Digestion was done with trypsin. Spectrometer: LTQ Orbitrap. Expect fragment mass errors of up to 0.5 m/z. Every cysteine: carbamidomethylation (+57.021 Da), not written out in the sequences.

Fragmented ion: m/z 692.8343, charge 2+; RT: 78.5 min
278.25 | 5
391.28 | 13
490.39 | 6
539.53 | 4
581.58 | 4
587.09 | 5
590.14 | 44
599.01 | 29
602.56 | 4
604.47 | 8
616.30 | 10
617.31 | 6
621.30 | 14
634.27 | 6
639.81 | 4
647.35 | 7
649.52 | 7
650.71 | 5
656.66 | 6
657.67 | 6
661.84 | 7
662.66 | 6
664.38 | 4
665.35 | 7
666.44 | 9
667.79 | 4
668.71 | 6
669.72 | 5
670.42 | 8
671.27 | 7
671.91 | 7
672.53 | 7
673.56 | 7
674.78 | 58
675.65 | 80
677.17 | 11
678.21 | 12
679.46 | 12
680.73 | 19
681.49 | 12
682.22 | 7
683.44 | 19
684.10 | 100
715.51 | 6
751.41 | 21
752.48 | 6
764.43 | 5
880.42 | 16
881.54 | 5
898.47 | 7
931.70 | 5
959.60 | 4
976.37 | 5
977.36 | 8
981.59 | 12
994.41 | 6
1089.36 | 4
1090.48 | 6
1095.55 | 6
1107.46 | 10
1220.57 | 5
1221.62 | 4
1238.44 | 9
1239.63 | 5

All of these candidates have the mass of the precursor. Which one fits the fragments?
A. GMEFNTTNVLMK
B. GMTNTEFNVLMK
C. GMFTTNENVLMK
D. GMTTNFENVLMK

B, namely GMTNTEFNVLMK. Matched ions (b and y): 10 for A, 14 for B, 9 for C and 11 for D.

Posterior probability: 99%
Annotation:
  684.10 p-H2O^2+
  590.14 y10-H2O^2+
  599.01 y10^2+
  751.41 y6
  880.42 y7
  391.28 y3
  981.59 y8
  616.30 b6-H2O
  1107.46 b10
  1238.44 b11
  977.36 b9-NH3
  604.47 y5
  994.41 b9
  1095.55 y9
  1090.48 b10-NH3
  752.48 y6 isotope
  634.27 b6
  490.39 y4
  278.25 y2
  764.43 b7-NH3
  1239.63 b11 isotope
  1220.57 b11-H2O
  881.54 y7 isotope
  976.37 b9-H2O
  664.38 y11^2+
  1089.36 b10-H2O